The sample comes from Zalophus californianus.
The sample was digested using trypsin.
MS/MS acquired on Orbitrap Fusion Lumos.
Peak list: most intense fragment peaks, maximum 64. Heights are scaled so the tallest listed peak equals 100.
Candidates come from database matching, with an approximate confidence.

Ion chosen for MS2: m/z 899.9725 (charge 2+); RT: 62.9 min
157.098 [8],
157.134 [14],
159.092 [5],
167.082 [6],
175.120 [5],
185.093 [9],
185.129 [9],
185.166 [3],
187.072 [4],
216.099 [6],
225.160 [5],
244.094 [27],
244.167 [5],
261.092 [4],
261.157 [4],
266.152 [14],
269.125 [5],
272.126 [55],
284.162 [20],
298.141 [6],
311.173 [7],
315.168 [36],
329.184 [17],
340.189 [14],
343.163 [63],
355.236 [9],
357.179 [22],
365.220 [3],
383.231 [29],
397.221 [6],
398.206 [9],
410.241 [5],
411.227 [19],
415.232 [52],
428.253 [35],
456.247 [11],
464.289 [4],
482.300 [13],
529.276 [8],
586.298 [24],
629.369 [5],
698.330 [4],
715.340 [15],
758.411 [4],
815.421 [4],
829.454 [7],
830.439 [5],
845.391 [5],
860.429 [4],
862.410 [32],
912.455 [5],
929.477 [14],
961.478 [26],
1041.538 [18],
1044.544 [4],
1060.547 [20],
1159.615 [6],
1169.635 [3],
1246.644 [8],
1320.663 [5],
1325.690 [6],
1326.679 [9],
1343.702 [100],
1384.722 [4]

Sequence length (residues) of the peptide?
Its length is 18 residues.

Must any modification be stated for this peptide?
No, nothing to report.

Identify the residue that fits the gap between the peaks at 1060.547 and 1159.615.
The distance between the peaks is 99.068, which fits the residue mass of valine (V), 99.068.

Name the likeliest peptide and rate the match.
VGDAIPSVVVFEGNPGNK (prob. 99%)

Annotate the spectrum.
* 1343.702 = y13
* 343.163 = b4
* 272.126 = b3
* 415.232 = y4
* 315.168 = a4
* 428.253 = a5
* 862.410 = y8
* 383.231 = internal PSVV
* 244.094 = internal GDA
* 961.478 = y9
* 586.298 = y6
* 357.179 = internal GDAI
* 284.162 = internal PSV
* 1060.547 = y10
* 715.340 = y7
* 266.152 = internal PSV-18
* 157.134 = internal AI-28
* 482.300 = internal PSVVV
* 456.247 = b5
* 398.206 = y4-17
* 185.129 = internal AI
* 1326.679 = y13-17
* 185.093 = internal PS
* 157.098 = b2
* 1246.644 = y12
* 529.276 = y5
* 1159.615 = y11
* 167.082 = internal PS-18
* 1325.690 = y13-18
* 397.221 = y4-18
* 629.369 = internal PSVVVF
* 269.125 = internal GNP
* 845.391 = y8-17
* 1384.722 = b14
* 261.157 = y2
* 187.072 = internal DA

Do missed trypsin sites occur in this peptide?
Zero.

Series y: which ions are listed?
y2, y4, y5, y6, y7, y8, y9, y10, y11, y12 and y13.